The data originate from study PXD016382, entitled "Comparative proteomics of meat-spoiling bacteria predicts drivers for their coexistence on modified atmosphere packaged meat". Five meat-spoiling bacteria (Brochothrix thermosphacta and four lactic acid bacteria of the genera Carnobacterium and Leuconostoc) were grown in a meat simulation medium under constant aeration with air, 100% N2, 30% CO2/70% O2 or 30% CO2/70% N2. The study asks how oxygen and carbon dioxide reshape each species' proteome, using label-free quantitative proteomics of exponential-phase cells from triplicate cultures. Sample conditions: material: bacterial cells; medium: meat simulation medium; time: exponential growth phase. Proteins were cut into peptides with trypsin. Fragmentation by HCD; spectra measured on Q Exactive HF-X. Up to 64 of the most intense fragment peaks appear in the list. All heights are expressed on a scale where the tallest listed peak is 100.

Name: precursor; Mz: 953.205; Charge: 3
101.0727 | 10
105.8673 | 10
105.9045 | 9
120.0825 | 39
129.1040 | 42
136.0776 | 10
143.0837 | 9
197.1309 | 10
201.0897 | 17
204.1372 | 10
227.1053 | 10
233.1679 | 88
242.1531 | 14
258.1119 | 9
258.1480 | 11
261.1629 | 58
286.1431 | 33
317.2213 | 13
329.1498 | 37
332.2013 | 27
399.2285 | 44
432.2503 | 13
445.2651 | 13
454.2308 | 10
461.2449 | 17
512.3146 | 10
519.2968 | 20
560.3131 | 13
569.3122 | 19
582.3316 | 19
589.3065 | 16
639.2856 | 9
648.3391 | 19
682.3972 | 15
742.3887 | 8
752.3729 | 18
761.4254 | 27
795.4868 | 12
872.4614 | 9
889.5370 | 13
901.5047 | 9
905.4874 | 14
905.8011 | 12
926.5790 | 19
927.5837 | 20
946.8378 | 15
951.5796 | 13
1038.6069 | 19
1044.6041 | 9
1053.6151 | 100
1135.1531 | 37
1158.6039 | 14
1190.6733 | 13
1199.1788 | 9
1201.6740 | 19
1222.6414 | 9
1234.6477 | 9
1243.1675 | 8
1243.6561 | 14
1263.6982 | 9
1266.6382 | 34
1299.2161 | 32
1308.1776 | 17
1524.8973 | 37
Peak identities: y2 +GK 204.1372; y3 +L 317.2213; y4 +D 432.2503; y5 +H 569.3122; y6 +L 682.3972; y7 +I 795.4868; y9 +GV 951.5796; y10 +S 1038.6069; y11 +Y 1201.6740; y14 +PLL 1524.8973; y19++ 1053.6151; y20++ +Y 1135.1531; y21++ +Q 1199.1788; y22++ +E 1263.6982; y23++ +A 1299.2161; b2 +FI 261.1629; b3 +A 332.2013; b4 +E 461.2449; b5 +Q 589.3065; b6 +Y 752.3729; y1-H2O 129.1040; y19-H2O++ 1044.6041; y21-NH3++ 1190.6733; a2 233.1679; int. AE 201.0897; int. PE 227.1053; int. EQ 258.1119; int. DLG 286.1431; int. AEQ 329.1498; int. PEINK 582.3316; imm. Q 101.0727; imm. F 120.0825; imm. Y 136.0776
Best match: FIAEQYPEINKPLLYSGVILHDLGK (confident, 99%)
Modifications: none
Molecular formula: C135H209N31O37
Cleavages seen: 15 of 24
Source protein: HD domain-containing protein (RAK27_15590, A0AAW9JWT6)
Residues: 173-197
Order not shown by the fragments: F1-I2, P7-K11, P12-L14, G17-V18, G24-K25
Further peaks fit a co-eluting peptide: AAVEGLFGRPDFITFDTEKLEGSLSR (3+, m/z 952.50): b2 143.0837; b3 242.1531; y5 519.2968; y6 648.3391; y7 761.4254; b9 901.5047; y11 1234.6477